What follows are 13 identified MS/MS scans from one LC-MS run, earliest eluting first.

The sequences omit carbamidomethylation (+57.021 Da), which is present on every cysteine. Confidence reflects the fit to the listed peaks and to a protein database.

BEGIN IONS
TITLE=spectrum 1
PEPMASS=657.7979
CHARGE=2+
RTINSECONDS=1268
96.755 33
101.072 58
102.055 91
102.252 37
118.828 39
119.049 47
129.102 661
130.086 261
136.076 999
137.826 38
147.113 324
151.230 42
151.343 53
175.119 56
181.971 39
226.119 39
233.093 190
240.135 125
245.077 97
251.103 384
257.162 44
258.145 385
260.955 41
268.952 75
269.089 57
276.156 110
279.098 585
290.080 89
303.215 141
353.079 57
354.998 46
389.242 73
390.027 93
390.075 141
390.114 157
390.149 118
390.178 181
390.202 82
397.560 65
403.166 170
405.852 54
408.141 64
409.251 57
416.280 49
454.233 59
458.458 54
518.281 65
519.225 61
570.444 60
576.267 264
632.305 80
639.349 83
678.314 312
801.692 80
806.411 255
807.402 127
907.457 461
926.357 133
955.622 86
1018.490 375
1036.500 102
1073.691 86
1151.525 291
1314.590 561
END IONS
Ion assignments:
147.11 y(1)+
276.16 y(2)+
389.24 y(3)+
518.28 y(4)+
678.31 y(5)+
806.41 y(6)+
907.46 y(7)+
454.23 y(7)++
1036.50 y(8)+
1151.53 y(9)+
576.27 y(9)++
279.10 b(2)+
408.14 b(3)+
926.36 b(7)+
129.10 y(1)-H2O+
130.09 y(1)-NH3+
258.15 y(2)-H2O+
1018.49 y(8)-H2O+
251.10 a(2)+
1314.59 precursor+
245.08 int DE
290.08 int CE
390.18 int TKC
403.17 int CEI
519.23 int ETKC
102.06 Imm-E
136.08 Imm-Y
ID: YDETKCEIEK, 99%
Modifications: only the fixed ones | Precursor mass error: +0.2 ppm | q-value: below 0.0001

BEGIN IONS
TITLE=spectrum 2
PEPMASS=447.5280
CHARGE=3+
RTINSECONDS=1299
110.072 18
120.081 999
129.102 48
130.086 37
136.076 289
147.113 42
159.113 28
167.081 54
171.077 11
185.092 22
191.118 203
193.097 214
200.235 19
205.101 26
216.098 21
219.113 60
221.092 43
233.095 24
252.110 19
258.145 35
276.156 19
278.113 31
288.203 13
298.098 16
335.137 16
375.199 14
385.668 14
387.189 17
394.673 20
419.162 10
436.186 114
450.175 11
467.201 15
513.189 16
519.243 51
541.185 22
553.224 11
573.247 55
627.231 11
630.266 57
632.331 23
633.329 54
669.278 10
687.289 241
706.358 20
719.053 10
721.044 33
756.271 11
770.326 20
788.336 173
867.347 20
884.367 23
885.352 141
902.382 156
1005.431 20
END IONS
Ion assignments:
147.11 y(1)+
276.16 y(2)+
436.19 y(3)+
573.25 y(4)+
630.27 y(5)+
687.29 y(6)+
788.34 y(7)+
394.67 y(7)++
902.38 y(8)+
219.11 b(2)+
129.10 y(1)-H2O+
130.09 y(1)-NH3+
258.15 y(2)-H2O+
419.16 y(3)-NH3+
669.28 y(6)-H2O+
770.33 y(7)-H2O+
385.67 y(7)-H2O++
884.37 y(8)-H2O+
885.35 y(8)-NH3+
553.22 y(10)-NH3++
191.12 a(2)+
193.10 int GY-CO
216.10 int NT
221.09 int GY
252.11 int GGH
278.11 int YN
298.10 int HC
335.14 int GYN
110.07 Imm-H
120.08 Imm-F
136.08 Imm-Y
ID: FAGYNTGGHCEK, 99%
Modifications: only the fixed ones | Precursor mass error: +0.5 ppm | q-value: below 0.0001

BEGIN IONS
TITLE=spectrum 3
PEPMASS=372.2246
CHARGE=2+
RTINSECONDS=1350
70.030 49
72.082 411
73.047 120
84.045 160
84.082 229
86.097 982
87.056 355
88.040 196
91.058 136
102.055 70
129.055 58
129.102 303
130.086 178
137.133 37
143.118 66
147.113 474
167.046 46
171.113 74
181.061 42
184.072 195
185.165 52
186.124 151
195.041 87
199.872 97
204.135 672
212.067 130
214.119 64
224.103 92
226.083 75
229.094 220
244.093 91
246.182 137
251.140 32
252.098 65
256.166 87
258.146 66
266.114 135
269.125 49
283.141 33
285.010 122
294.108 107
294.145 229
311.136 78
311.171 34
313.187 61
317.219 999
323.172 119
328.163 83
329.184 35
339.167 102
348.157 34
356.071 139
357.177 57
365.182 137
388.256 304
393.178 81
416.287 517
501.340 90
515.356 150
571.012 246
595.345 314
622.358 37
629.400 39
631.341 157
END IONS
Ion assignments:
147.11 y(1)+
204.14 y(2)+
317.22 y(3)+
416.29 y(4)+
515.36 y(5)+
629.40 y(6)+
229.09 b(2)+
328.16 b(3)+
129.10 y(1)-H2O+
130.09 y(1)-NH3+
186.12 y(2)-H2O+
212.07 b(2)-NH3+
311.14 b(3)-NH3+
87.06 a(1)+
143.12 int LG-CO
171.11 int LG
214.12 int NV
313.19 int NVV
72.08 Imm-V
84.08 Imm-K-NH3
86.10 Imm-L/I
ID: NNVVLGK, 99%
Modifications: none | Precursor mass error: +1.2 ppm | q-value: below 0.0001

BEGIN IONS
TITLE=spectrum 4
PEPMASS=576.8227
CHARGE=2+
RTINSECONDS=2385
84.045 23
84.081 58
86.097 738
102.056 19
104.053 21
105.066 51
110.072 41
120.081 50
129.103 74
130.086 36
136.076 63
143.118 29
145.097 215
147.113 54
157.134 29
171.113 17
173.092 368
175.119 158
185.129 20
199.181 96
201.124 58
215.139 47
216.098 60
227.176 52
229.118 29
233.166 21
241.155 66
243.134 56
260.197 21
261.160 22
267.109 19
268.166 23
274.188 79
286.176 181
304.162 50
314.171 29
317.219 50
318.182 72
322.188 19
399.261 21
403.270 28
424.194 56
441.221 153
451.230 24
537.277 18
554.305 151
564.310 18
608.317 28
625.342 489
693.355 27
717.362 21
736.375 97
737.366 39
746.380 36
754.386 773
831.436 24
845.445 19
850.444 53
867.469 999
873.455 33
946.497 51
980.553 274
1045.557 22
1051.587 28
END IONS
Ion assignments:
175.12 y(1)+
304.16 y(2)+
441.22 y(3)+
554.31 y(4)+
625.34 y(5)+
754.39 y(6)+
867.47 y(7)+
980.55 y(8)+
1051.59 y(9)+
173.09 b(2)+
286.18 b(3)+
399.26 b(4)+
424.19 y(3)-NH3+
537.28 y(4)-NH3+
608.32 y(5)-NH3+
736.38 y(6)-H2O+
850.44 y(7)-NH3+
268.17 b(3)-H2O+
145.10 a(2)+
157.13 int AI-CO
185.13 int AI
199.18 int IL-CO
215.14 int LE-CO
227.18 int IL
243.13 int LE
267.11 int HE
314.17 int LEA
322.19 int ALH
451.23 int EALH
84.05 Imm-E-H2O
86.10 Imm-L/I
102.06 Imm-E
110.07 Imm-H
ID: TAILEALHER, 99%
Modifications: none | Precursor mass error: +0.8 ppm | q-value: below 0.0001
Looks chimeric with: SQVELEVTVNKDDVR (3+, m/z 577.64): b(2)+ 216.10, y(2)+ 274.19, y(6)+ 746.38, y(7)+ 845.45, y(8)+ 946.50, y(9)+ 1045.56

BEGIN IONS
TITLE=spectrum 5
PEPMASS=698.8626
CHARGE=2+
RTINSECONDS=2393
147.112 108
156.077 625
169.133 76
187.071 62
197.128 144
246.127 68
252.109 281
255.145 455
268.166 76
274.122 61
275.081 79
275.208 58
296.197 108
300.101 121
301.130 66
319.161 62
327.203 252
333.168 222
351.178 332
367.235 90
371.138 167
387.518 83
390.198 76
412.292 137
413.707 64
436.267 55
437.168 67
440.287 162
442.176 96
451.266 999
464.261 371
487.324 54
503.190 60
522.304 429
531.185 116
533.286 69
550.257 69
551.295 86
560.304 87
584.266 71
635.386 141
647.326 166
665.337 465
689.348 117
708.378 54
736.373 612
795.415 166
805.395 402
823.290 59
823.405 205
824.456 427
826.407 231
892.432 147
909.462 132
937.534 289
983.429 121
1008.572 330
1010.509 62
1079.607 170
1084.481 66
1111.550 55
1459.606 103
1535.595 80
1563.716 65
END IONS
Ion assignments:
147.11 y(1)+
275.21 y(2)+
824.46 y(7)+
937.53 y(8)+
1008.57 y(9)+
1079.61 y(10)+
187.07 b(2)+
300.10 b(3)-H2O+
371.14 b(4)-H2O+
442.18 b(5)-H2O+
ID: EGMAAISYADIKK, 99%
Modifications: none | Precursor mass error: +2.8 ppm | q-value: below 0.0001

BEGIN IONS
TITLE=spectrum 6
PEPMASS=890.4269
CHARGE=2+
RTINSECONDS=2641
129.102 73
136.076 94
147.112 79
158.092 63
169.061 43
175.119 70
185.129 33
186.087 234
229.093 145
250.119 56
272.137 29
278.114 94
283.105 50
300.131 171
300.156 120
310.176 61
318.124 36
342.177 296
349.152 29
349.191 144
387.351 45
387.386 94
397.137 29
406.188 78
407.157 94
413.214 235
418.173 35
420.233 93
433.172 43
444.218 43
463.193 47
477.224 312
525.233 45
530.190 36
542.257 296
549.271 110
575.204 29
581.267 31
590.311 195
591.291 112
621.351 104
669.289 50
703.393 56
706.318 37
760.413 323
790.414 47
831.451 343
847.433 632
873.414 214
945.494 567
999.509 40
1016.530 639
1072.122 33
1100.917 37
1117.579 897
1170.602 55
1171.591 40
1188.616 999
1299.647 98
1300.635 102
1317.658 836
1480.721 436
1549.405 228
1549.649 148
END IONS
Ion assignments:
175.12 y(1)+
406.19 y(3)+
477.22 y(4)+
590.31 y(5)+
703.39 y(6)+
760.41 y(7)+
831.45 y(8)+
945.49 y(9)+
1016.53 y(10)+
1117.58 y(11)+
1188.62 y(12)+
1317.66 y(13)+
1480.72 y(14)+
186.09 b(2)+
300.13 b(3)+
463.19 b(4)+
318.12 y(2)-NH3+
999.51 y(10)-NH3+
1170.60 y(12)-H2O+
1171.59 y(12)-NH3+
1299.65 y(13)-H2O+
1300.64 y(13)-NH3+
169.06 b(2)-NH3+
283.11 b(3)-NH3+
575.20 b(5)-NH3+
158.09 a(2)+
272.14 a(3)+
185.13 int IA
250.12 int NY-CO
278.11 int NY
349.15 int ANY
407.16 int NYE
136.08 Imm-Y
ID: NANYEATANAGLIAACR, 99%
Modifications: only the fixed ones | Precursor mass error: +1.3 ppm | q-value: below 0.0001

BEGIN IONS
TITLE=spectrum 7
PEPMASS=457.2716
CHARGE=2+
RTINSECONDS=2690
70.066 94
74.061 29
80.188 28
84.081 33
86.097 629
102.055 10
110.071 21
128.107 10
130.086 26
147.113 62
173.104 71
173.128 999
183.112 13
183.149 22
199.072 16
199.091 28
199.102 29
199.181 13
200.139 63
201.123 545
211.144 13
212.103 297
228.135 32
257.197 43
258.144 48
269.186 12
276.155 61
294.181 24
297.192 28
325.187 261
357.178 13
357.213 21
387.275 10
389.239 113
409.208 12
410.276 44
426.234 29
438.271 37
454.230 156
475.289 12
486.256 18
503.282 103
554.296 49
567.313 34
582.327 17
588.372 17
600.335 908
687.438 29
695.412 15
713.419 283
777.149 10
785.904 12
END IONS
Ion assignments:
147.11 y(1)+
276.16 y(2)+
389.24 y(3)+
503.28 y(4)+
600.34 y(5)+
713.42 y(6)+
357.21 y(6)++
201.12 b(2)+
130.09 y(1)-NH3+
258.14 y(2)-H2O+
486.26 y(4)-NH3+
582.33 y(5)-H2O+
695.41 y(6)-H2O+
183.11 b(2)-H2O+
173.13 a(2)+
183.15 int LP-CO
200.14 int NI-CO
211.14 int LP
212.10 int PN
228.14 int NI
325.19 int LPN
357.18 int NIE
438.27 int LLPN
454.23 int PNIE
70.07 Imm-P
84.08 Imm-K-NH3
86.10 Imm-L/I
102.06 Imm-E
ID: SLLPNIEK, 99%
Modifications: none | Precursor mass error: +0.7 ppm | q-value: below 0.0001

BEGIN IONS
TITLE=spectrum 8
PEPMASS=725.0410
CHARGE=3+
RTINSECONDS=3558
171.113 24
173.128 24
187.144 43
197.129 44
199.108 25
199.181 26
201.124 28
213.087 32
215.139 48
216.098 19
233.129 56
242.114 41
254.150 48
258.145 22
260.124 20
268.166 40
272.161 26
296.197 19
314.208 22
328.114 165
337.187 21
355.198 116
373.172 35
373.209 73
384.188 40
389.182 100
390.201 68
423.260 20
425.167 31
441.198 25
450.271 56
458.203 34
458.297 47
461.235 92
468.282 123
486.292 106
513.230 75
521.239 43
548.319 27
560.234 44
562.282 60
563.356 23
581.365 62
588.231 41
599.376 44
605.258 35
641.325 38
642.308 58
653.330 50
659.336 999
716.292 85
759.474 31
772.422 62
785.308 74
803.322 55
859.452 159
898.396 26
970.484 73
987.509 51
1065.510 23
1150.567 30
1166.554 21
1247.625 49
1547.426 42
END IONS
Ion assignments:
390.20 y(3)+
461.24 y(4)+
562.28 y(5)+
659.34 y(6)+
772.42 y(7)+
859.45 y(8)+
987.51 y(9)+
1150.57 y(10)+
1247.63 y(11)+
215.14 b(2)+
373.21 b(4)+
486.29 b(5)+
599.38 b(6)+
258.15 y(2)-H2O+
373.17 y(3)-NH3+
641.33 y(6)-H2O+
642.31 y(6)-NH3+
970.48 y(9)-NH3+
197.13 b(2)-H2O+
268.17 b(3)-H2O+
355.20 b(4)-H2O+
468.28 b(5)-H2O+
581.37 b(6)-H2O+
187.14 a(2)+
458.30 a(5)+
171.11 int PT-CO
173.13 int SL-CO
199.11 int PT
201.12 int SL
213.09 int PD
216.10 int QS
242.11 int TAS-H2O
254.15 int ASL-H2O
260.12 int TAS
272.16 int ASL
296.20 int SLL-H2O
314.21 int SLL
328.11 int PDD
384.19 int PTAN
389.18 int PYQ
425.17 int PDDP
441.20 int LPDD
513.23 int PTANE
588.23 int PDDPY
716.29 int PDDPYQ
ID: ITASLLPDDPYQSIPTANEK, 99%
Modifications: none | Precursor mass error: +2.8 ppm | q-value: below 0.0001

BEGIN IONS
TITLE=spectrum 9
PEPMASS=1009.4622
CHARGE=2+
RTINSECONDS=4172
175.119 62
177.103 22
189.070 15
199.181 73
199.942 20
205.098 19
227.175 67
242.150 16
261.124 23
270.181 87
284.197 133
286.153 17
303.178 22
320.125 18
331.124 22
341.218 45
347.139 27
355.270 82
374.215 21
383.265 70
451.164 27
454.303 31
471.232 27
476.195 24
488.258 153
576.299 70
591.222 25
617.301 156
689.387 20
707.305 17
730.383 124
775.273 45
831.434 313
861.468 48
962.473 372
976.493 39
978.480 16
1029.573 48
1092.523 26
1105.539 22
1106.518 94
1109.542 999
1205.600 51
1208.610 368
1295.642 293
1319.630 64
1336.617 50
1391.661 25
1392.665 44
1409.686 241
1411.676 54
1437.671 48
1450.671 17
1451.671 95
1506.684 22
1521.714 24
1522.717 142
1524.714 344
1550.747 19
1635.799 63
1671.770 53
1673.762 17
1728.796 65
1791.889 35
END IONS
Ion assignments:
175.12 y(1)+
303.18 y(2)+
374.22 y(3)+
488.26 y(4)+
617.30 y(5)+
730.38 y(6)+
831.43 y(7)+
962.47 y(8)+
1109.54 y(9)+
1208.61 y(10)+
1295.64 y(11)+
1409.69 y(12)+
1524.71 y(13)+
1671.77 y(14)+
1728.80 y(15)+
347.14 b(4)+
286.15 y(2)-NH3+
471.23 y(4)-NH3+
1092.52 y(9)-NH3+
1392.67 y(12)-NH3+
476.20 b(5)-H2O+
591.22 b(6)-H2O+
177.10 int GF-CO
189.07 int GM
205.10 int GF
320.13 int GFD
451.16 int MGFD
ID: TGMGFDNSVFMTIENAQR, 99%
Modifications: none | Precursor mass error: +3.2 ppm | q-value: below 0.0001
Looks chimeric with: IIGVIAMDVEDTALSNEVK (2+, m/z 1009.03): b(2)+ 227.18, b(3)+ 284.20, b(4)+ 383.27, y(5)+ 576.30, y(6)+ 689.39, y(8)+ 861.47, y(9)+ 976.49, y(10)+ 1105.54, y(12)+ 1319.63, y(13)+ 1450.67, y(14)+ 1521.71

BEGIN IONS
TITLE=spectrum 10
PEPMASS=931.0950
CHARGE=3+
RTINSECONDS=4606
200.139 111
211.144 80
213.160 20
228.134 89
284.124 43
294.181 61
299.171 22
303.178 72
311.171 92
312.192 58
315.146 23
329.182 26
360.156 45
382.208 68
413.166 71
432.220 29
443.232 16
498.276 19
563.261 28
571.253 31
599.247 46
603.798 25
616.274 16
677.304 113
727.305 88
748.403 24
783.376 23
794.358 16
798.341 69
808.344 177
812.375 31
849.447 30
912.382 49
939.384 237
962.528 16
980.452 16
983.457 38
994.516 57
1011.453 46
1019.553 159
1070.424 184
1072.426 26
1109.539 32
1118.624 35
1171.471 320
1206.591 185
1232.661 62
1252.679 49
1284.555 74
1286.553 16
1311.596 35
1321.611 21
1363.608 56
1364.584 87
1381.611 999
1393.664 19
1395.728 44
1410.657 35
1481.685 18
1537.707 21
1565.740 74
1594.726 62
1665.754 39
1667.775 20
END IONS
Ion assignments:
303.18 y(2)+
432.22 y(3)+
563.26 y(4)+
677.30 y(5)+
808.34 y(6)+
939.38 y(7)+
1070.42 y(8)+
1171.47 y(9)+
1284.56 y(10)+
1381.61 y(11)+
1537.71 y(13)+
1594.73 y(14)+
1665.75 y(15)+
228.13 b(2)+
329.18 b(3)+
812.38 b(8)+
1311.60 b(13)+
1410.66 b(14)+
1363.61 y(11)-H2O+
1364.58 y(11)-NH3+
311.17 b(3)-H2O+
382.21 b(4)-H2O+
980.45 b(9)-H2O+
200.14 a(2)+
211.14 int PL
284.12 int PAD
294.18 int PLT-H2O
312.19 int PLT
315.15 int WQ
413.17 int PADE
443.23 int PLTM
599.25 int PADEW
727.31 int PADEWQ
ID: NLTAPADEWQAGGVPLTMMMNMEQR, 99%
Modifications: none | Precursor mass error: +1.2 ppm | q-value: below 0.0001

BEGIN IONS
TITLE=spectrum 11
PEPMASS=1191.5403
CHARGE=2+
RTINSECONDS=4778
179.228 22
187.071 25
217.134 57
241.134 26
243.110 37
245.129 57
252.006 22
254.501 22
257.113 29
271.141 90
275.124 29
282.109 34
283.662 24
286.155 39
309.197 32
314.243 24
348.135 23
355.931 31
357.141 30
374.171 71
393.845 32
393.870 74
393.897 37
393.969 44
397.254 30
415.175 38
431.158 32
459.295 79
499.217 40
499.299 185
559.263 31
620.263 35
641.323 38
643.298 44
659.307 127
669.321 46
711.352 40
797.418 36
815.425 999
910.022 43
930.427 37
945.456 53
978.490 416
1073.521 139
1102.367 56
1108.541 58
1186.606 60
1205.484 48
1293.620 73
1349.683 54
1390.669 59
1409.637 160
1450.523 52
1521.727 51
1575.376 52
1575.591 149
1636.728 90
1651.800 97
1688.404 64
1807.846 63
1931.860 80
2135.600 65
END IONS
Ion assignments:
459.30 y(5)+
815.43 y(9)+
978.49 y(10)+
1293.62 y(12)+
1521.73 y(14)+
1636.73 y(15)+
797.42 y(9)-H2O+
282.11 b(3)-H2O+
357.14 int PGSD
374.17 int PFE
431.16 int DWE
499.22 int PGSDAA
659.31 int PFEGLD
ID: DSPFEGLDIDWEYPGSDAAGIK, 90%
Modifications: none | Precursor mass error: -1.6 ppm | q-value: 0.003

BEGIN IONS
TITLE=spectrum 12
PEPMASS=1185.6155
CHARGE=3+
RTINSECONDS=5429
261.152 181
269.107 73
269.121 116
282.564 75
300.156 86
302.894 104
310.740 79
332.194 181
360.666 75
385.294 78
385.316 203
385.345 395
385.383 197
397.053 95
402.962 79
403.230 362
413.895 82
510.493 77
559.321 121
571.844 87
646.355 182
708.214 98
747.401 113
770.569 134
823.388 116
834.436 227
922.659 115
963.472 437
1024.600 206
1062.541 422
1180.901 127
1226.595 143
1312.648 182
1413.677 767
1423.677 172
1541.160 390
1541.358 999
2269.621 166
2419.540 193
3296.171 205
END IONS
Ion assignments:
261.15 y(3)+
332.19 y(4)+
403.23 y(5)+
559.32 y(7)+
646.36 y(8)+
747.40 y(9)+
834.44 y(10)+
963.47 y(11)+
1062.54 y(12)+
1312.65 y(14)+
1413.68 y(15)+
1024.60 b(10)+
300.16 int LAD
ID: VKEALLADAIGTAIGAAMGTSTVTSYVESTSGVAAGGK, 90%
Modifications: none | Precursor mass error: +1.7 ppm | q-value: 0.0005

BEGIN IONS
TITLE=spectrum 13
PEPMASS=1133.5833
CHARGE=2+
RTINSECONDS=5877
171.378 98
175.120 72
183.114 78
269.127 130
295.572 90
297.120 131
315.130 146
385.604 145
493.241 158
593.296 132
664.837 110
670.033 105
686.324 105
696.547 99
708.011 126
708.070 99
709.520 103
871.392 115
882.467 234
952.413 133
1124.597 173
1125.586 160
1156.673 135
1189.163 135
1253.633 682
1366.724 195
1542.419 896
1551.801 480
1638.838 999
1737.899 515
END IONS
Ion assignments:
175.12 y(1)+
882.47 y(8)+
1124.60 y(10)+
1253.63 y(11)+
1366.72 y(12)+
1551.80 y(14)+
1638.84 y(15)+
1737.90 y(16)+
315.13 b(3)+
297.12 b(3)-H2O+
ID: EANLTVSGQLELETYATALSR, 90%
Modifications: none | Precursor mass error: +1.4 ppm | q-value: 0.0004

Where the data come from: Sample details: organism: Treponema phagedenis; material: cell pellet. Digestion enzyme: trypsin. Spectra were acquired on Q Exactive.